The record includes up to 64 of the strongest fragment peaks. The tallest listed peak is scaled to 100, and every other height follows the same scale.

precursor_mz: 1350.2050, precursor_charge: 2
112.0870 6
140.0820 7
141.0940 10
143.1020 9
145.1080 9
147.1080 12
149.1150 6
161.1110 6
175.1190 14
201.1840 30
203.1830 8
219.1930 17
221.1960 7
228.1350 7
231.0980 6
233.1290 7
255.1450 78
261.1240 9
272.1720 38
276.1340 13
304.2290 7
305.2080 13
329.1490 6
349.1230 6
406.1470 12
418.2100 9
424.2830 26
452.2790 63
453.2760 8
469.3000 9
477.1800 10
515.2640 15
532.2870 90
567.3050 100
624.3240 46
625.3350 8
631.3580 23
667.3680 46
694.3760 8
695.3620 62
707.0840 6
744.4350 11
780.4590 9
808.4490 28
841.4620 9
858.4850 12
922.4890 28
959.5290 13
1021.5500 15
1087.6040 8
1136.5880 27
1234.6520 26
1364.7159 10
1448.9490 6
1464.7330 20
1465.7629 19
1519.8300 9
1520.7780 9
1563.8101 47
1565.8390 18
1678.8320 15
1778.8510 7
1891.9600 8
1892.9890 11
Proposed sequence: (+304.21)-FDGALNVDVTEFQTNLVPYPR
Reliability: near certain, 99%
Modifications: an iTRAQ 8-plex tag on the N-terminus
Calculated mass: 2698.3909 Da
Precursor mass error: +1.7 ppm
Bonds covered: 18 of 20
Source protein: Tubulin alpha chain (Q5G916)
Location: 244-264
Taxon: Phaeodactylum tricornutum
Residues the ladder does not order: T10-E11, P18-Y19
Ions assigned:
112.0870 6 immonium R-NH3
140.0820 7 unknown
141.0940 10 unknown
143.1020 9 unknown
145.1080 9 unknown
147.1080 12 unknown
149.1150 6 unknown
161.1110 6 unknown
175.1190 14 y1
201.1840 30 unknown
203.1830 8 unknown
219.1930 17 unknown
221.1960 7 unknown
228.1350 7 int LN
231.0980 6 int TE
233.1290 7 int PY-CO
255.1450 78 y2-NH3
261.1240 9 int PY
272.1720 38 y2
276.1340 13 int FQ
304.2290 7 unknown
305.2080 13 unknown
329.1490 6 unknown
349.1230 6 unknown
406.1470 12 unknown
418.2100 9 y3-NH3
424.2830 26 a1
452.2790 63 b1
453.2760 8 unknown
469.3000 9 unknown
477.1800 10 unknown
515.2640 15 y4-NH3
532.2870 90 y4
567.3050 100 b2
624.3240 46 b3
625.3350 8 unknown
631.3580 23 y5
667.3680 46 a4
694.3760 8 unknown
695.3620 62 b4
707.0840 6 unknown
744.4350 11 y6
780.4590 9 unknown
808.4490 28 b5
841.4620 9 y7-NH3
858.4850 12 y7
922.4890 28 b6
959.5290 13 y8
1021.5500 15 b7
1087.6040 8 y9
1136.5880 27 b8
1234.6520 26 y10
1364.7159 10 unknown
1448.9490 6 unknown
1464.7330 20 y12
1465.7629 19 b11
1519.8300 9 unknown
1520.7780 9 unknown
1563.8101 47 y13
1565.8390 18 unknown
1678.8320 15 y14
1778.8510 7 unknown
1891.9600 8 y16
1892.9890 11 unknown

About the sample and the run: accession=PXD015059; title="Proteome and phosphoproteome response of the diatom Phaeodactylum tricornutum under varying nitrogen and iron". Origin (species): Phaeodactylum tricornutum. Enzyme used for proteolysis: trypsin. Mass spectrometer used: LTQ Orbitrap Velos.